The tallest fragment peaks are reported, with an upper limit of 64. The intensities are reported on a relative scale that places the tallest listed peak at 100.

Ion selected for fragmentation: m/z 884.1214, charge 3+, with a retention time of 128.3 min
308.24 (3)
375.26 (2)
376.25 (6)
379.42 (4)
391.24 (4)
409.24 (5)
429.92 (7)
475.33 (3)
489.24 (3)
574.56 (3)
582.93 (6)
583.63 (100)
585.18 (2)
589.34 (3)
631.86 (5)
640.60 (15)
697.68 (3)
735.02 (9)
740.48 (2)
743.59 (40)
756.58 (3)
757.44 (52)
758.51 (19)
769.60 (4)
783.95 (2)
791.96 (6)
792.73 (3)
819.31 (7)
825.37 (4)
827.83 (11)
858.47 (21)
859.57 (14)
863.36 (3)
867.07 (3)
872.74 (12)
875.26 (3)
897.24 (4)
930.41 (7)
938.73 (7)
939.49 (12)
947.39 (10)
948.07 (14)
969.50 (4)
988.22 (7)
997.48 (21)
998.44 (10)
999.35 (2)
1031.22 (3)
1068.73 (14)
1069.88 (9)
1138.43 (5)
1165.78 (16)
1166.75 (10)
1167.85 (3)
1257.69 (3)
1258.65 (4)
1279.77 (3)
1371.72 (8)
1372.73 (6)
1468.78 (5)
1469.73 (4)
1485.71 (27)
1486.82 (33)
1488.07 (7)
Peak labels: 376.25 is y1 +K[TMT6plex]; 475.33 is y2 +V; 589.34 is y3 +N; 757.44 is y5 +PA; 379.42 is y5 2+; 858.47 is y6 +T; 429.92 is y6 2+; 1068.73 is y8 +PI; 1165.78 is y9 +P; 583.63 is y9 2+; 1279.77 is y10 +N; 640.60 is y10 2+; 697.68 is y11 2+ +N; 827.83 is y13 2+ +PY; 825.37 is b5; 997.48 is b7 +GD; 1257.69 is b9 +PY; 1371.72 is b10 +N; 1485.71 is b11 +N; 743.59 is b11 2+; 791.96 is b12 2+ +P; 947.39 is b15 2+ +PIT; 740.48 is y5-NH3; 758.51 is y5 M+1; 859.57 is y6 M+1; 998.44 is b7 M+1; 1069.88 is y8 M+1; 1166.75 is y9 M+1; 1372.73 is b10 M+1
Sequence: [TMT6plex]-GFDFEGDPYNNPPITPANVK[TMT6plex]
Confidence in the match: secure, 99%
Runners-up: -
Modifications: a TMT 6/10/11-plex tag on the N-terminus and a TMT 6/10/11-plex tag on K20; Elemental formula: C116[13C]8H182N26[15N]2O36; Calculated monoisotopic mass: 2649.3481 Da; Intensity explained: 69%; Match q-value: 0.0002; Source protein: Lysosomal alpha-mannosidase (PAPYR_630, A0ABQ8UYI2); Residues: 245-264; Species: Paratrimastix pyriformis; Measured neutral mass: 2649.342 Da; Stretches of unproven order: G1-E5, G6-D7, P8-Y9, P13-I14, P16-A17

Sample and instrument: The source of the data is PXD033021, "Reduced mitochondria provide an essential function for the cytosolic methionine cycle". Source species: Paratrimastix pyriformis. Experimental condition: material: cells; tmt channels: differential centrifugation subcellular fractions (LOPIT). Peptides were produced with trypsin as the protease. These are CID spectra acquired on Orbitrap Fusion. Fragment masses are of low resolution, good to about 0.5 m/z.